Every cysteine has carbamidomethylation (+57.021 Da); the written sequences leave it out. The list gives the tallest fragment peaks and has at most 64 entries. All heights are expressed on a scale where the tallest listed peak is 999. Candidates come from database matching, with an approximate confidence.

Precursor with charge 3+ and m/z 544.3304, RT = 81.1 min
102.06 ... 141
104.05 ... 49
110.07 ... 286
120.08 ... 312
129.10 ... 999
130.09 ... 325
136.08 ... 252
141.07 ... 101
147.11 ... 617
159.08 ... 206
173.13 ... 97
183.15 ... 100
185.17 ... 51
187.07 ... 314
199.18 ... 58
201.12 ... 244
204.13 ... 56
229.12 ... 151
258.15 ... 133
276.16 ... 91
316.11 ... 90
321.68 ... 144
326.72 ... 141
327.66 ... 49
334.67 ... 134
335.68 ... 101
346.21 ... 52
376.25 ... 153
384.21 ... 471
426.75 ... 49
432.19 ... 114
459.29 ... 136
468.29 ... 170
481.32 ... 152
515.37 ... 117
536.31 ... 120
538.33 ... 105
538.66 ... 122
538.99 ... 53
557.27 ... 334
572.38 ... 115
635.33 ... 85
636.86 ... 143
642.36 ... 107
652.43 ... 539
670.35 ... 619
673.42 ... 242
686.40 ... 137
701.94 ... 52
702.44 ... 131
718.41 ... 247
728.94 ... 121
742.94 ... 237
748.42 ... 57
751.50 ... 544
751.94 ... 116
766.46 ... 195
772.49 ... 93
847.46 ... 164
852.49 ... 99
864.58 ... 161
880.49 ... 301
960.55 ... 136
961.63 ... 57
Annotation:
  147.11 y1
  515.37 y4
  652.43 y5
  326.72 y5^2
  751.50 y6
  376.25 y6^2
  864.58 y7
  961.63 y8
  481.32 y8^2
  673.42 y11^2
  701.94 y12^2
  468.29 y12^3
  766.46 y13^2
  229.12 b2
  557.27 b5
  670.35 b6
  335.68 b6^2
  384.21 b7^2
  880.49 b8
  636.86 b11^2
  686.40 b12^2
  742.94 b13^2
  129.10 y1-H2O
  130.09 y1-NH3
  201.12 a2
  258.15 a3
  642.36 a6
  852.49 a8
  538.33 precursor-H2O^3
  159.08 internal-EG-CO
  187.07 internal-EG
  702.44 internal-PIVHRV
  102.06 immonium E
  110.07 immonium H
  538.66 precursor-H2O^3+i
Top hit: VEGRDIPIVHRVIK - secure
PTMs: none | Chemical formula: C73H127N23O19 | Monoisotopic mass: 1629.9679 Da | Mass error: +0.9 ppm | Backbone bonds with an ion: 12 of 13 | Protein match: Signal peptidase complex catalytic subunit SEC11C (SEC11C, Q9BY50) | Protein's organism: Homo sapiens | Precursor neutral mass: 1629.969 Da

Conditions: This sample is of Homo sapiens origin. Experimental condition: method: Q Exactive, LC-MS/MS. Proteolytic enzyme: trypsin. The peptide ions were fragmented by HCD.